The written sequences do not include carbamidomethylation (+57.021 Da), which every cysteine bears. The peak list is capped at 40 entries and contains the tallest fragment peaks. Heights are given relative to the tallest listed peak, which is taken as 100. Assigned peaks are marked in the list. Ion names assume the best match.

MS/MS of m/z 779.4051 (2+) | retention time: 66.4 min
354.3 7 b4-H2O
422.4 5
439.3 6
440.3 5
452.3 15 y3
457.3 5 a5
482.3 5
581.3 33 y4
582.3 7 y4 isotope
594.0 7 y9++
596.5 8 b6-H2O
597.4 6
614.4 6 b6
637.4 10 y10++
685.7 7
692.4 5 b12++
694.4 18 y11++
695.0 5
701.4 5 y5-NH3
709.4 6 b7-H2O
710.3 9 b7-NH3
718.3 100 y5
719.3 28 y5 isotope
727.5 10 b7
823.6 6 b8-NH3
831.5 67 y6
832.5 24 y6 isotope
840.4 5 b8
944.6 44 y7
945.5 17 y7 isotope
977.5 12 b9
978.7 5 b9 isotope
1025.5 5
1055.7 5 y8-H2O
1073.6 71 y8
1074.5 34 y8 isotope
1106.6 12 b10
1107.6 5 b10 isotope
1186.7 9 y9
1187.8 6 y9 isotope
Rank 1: GLNSIEIIHEYNR
Certainty: 0.99
PTMs: none; Chemical formula: C68H108N20O22; Calculated monoisotopic mass: 1556.7947 Da; Error: +0.6 ppm; Intensity explained: 93%; Bonds covered: 10 of 12; Stretches of unproven order: G1-L2, Y11-N12

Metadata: The study covers Mesomycoplasma hyopneumoniae 232 and Mycoplasma feriruminatoris. Recorded for this sample: strain: 232; material: cells; medium: Hayflick medium without glucose with 0.5% sodium pyruvate; time: 48 h growth. Digestion of the proteins employed trypsin. Fragmentation was carried out by CID, with LTQ Orbitrap Velos as the instrument. Expect fragment mass errors of up to 0.5 m/z.